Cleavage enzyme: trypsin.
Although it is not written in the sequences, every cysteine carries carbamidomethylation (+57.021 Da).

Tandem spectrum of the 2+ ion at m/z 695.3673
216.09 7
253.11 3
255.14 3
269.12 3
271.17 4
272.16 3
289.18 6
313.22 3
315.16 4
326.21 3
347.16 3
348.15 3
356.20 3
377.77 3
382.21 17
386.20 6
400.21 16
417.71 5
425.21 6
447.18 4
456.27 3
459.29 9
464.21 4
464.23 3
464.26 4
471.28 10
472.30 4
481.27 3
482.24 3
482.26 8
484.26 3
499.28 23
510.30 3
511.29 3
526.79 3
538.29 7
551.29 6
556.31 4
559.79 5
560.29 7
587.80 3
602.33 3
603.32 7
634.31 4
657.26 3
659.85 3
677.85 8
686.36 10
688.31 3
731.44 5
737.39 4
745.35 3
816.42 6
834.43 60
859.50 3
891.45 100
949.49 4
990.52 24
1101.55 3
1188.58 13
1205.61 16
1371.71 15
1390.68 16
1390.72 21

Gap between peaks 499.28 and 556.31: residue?
Observed 57.03, residue mass 57.02, matched to glycine (G).

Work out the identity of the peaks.
| m/z | ion |
|---|---|
| 272.16 | b3 |
| 382.21 | b4-H2O |
| 400.21 | b4 |
| 459.29 | y4 |
| 481.27 | b5-H2O |
| 482.26 | b5-NH3 |
| 499.28 | b5 |
| 538.29 | b6-H2O |
| 551.29 | y10-NH3(2+) |
| 556.31 | b6 |
| 559.79 | y10(2+) |
| 560.29 | y10(2+) 13C |
| 603.32 | y11(2+) |
| 659.85 | y12(2+) |
| 686.36 | precursor-H2O(2+) |
| 737.39 | y6 |
| 816.42 | b8 |
| 834.43 | y7 |
| 891.45 | y8 |
| 990.52 | y9 |
| 1101.55 | y10-NH3 |
| 1188.58 | y11-NH3 |
| 1205.61 | y11 |

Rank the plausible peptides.
ALSQVGPYDAQLK 99%

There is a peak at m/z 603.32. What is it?
What appears at m/z 603.32 is y11(2+), namely the last 11 residues (SQVGPYDAQLK), charge 2+.

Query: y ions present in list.
y4, y6, y7, y8, y9, y10, y11 and y12.